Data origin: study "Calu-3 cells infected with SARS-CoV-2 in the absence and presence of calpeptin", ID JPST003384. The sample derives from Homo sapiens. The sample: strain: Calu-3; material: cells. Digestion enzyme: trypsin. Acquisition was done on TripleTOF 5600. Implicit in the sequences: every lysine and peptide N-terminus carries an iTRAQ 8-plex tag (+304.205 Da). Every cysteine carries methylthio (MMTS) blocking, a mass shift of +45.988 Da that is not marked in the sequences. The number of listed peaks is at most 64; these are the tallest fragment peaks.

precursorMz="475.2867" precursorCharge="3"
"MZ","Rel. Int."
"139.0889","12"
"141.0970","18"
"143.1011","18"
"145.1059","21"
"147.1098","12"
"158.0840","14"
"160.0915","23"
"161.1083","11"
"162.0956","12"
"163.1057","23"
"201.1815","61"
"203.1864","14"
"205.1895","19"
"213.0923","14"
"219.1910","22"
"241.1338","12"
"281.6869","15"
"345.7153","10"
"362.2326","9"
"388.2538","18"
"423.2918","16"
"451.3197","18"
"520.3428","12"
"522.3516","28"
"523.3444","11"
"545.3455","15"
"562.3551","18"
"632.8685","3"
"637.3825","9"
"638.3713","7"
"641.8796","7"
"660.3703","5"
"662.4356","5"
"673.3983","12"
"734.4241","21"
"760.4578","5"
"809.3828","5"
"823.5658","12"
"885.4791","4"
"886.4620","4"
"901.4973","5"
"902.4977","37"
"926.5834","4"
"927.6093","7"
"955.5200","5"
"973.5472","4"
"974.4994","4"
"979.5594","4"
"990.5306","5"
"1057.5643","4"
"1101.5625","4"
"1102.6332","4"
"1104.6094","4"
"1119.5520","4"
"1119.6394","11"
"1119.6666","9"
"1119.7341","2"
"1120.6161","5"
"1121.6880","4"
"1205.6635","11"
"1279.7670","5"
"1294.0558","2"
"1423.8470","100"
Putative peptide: TRQPDAK (99%)
Elemental formula: C47[13C]14H106N18[15N]2O18 | Share of listed intensity explained: 37% | Bonds covered: 5 of 6 | Taxon: Homo sapiens | Order not fixed by the main ion series: T1-R2
Fragment annotation: 451.3197 y1, 522.3516 y2, 637.3825 y3, 734.4241 y4, 562.3551 b2, 281.6869 b2 2+, 345.7153 b3 2+, 902.4977 b5, 973.5472 b6, 545.3455 b2-NH3, 673.3983 b3-NH3, 885.4791 b5-NH3, 955.5200 b6-H2O, 662.4356 a3, 1423.8470 parent